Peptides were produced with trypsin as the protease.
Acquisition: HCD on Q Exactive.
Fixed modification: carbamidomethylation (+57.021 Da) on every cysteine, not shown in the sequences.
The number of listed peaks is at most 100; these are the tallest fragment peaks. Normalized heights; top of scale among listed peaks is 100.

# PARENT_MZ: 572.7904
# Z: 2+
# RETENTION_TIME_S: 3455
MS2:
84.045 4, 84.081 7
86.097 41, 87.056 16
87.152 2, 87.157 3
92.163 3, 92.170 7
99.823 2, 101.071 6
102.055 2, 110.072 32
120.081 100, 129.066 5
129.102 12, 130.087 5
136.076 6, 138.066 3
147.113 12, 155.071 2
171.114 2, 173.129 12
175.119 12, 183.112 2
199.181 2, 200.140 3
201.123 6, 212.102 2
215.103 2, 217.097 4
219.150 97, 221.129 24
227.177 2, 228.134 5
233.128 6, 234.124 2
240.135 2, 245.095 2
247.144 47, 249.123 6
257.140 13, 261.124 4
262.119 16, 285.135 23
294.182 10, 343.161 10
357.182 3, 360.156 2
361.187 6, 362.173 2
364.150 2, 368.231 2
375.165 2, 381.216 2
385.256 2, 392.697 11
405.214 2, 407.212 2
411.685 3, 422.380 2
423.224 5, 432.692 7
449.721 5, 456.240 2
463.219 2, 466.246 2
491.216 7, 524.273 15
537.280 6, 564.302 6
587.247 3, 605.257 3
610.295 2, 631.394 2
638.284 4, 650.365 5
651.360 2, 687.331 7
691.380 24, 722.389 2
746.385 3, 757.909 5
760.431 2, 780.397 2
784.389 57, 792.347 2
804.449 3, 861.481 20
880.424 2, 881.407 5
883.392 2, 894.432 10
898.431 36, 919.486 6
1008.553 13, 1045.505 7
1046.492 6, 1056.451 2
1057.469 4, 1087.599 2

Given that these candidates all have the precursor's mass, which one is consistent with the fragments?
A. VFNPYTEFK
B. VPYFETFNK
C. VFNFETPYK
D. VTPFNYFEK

Option: A; peptide: VFNPYTEFK.

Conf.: very strong, 99%
Peak assignments:
m/z 84.045: imm(E-H2O)
m/z 84.081: imm(K-NH3)
m/z 87.056: imm(N)
m/z 102.055: imm(E)
m/z 120.081: imm(F)
m/z 129.102: y1-H2O
m/z 130.087: y1-NH3
m/z 136.076: imm(Y)
m/z 147.113: y1
m/z 212.102: internal NP
m/z 219.150: a2
m/z 233.128: internal PY-CO
m/z 234.124: internal FN-CO
m/z 247.144: b2
m/z 261.124: internal PY
m/z 262.119: internal FN
m/z 294.182: y2
m/z 361.187: b3
m/z 362.173: internal PYT
m/z 375.165: internal NPY
m/z 392.697: y6²⁺
m/z 405.214: y3-H2O
m/z 423.224: y3
m/z 449.721: y7²⁺
m/z 491.216: internal PYTE
m/z 524.273: y4
m/z 638.284: internal PYTEF
m/z 687.331: y5
m/z 784.389: y6
m/z 880.424: y7-H2O
m/z 881.407: y7-NH3
m/z 898.431: y7
m/z 1045.505: y8
Another precursor seems to contribute: HFTEFVPLR, charge 2, m/z 573.31; its peaks: y1 175.119, b2 285.135, y3 385.256, y5 631.394, y6 760.431, y7 861.481, y8 1008.553